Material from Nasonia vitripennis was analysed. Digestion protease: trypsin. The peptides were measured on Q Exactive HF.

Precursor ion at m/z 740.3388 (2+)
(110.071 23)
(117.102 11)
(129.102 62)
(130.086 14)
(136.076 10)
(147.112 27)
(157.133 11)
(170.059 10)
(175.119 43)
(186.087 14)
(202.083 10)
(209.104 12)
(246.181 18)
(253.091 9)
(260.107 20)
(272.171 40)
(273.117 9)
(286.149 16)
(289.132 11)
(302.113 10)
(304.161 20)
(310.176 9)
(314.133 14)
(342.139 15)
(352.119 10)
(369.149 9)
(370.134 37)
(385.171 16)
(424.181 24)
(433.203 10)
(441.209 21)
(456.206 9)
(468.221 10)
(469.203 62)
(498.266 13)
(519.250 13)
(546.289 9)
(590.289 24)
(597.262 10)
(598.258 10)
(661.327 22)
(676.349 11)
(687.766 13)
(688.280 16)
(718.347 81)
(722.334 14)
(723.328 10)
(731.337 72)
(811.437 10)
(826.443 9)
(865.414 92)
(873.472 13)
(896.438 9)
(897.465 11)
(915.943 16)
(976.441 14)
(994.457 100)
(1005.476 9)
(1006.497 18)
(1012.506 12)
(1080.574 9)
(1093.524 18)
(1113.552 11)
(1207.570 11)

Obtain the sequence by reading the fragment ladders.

Neutral precursor mass: 1478.663 Da, from m/z 740.3388 at charge 2+.

From the C-terminus, the y series, with water plus one proton (19.018) as its origin:
y1 175.119: +156.101 = R
y2 304.161: +129.042 = E
y4 519.250: +215.089 = possibly N + T, or Q + S (order not shown)
y5 590.289: +71.039 = A
y6 661.327: +71.038 = A
y7 718.347: +57.020 = G
y8 865.414: +147.067 = F
y9 994.457: +129.043 = E
y10 1093.524: +99.067 = V
y11 1207.570: +114.046 = N
Last y ion to MH+: 272.10 = an unresolved gap

The b series goes from the N-terminus, and its starting value is a proton (1.007):
b2 186.087: +185.080 = possibly A + N, or G + Q (order not shown)
b3 273.117: +87.030 = S

Together the steps give [185.080 Da]SNVEFGAA[215.089 Da]ER, with each open stretch written as its mass.

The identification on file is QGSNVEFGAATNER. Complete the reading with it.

185.080 Da is QG, whose residues add up to 185.080.
215.089 Da is TN, whose residues add up to 215.091.
The whole peptide comes to 1478.675 Da, against 1478.663 measured.

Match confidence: highly likely
Annotation: 994.457 is y9, 865.414 is y8, 718.347 is y7, 731.337 is precursor-H2O++, 469.203 is b5-NH3, 175.119 is y1, 370.134 is b4-NH3, 590.289 is y5, 661.327 is y6, 304.161 is y2, 1093.524 is y10, 286.149 is y2-H2O, 186.087 is b2, 976.441 is y9-H2O, 519.250 is y4, 1207.570 is y11, 202.083 is int(SN), 597.262 is b6-H2O, 468.221 is b5-H2O, 273.117 is b3, 369.149 is b4-H2O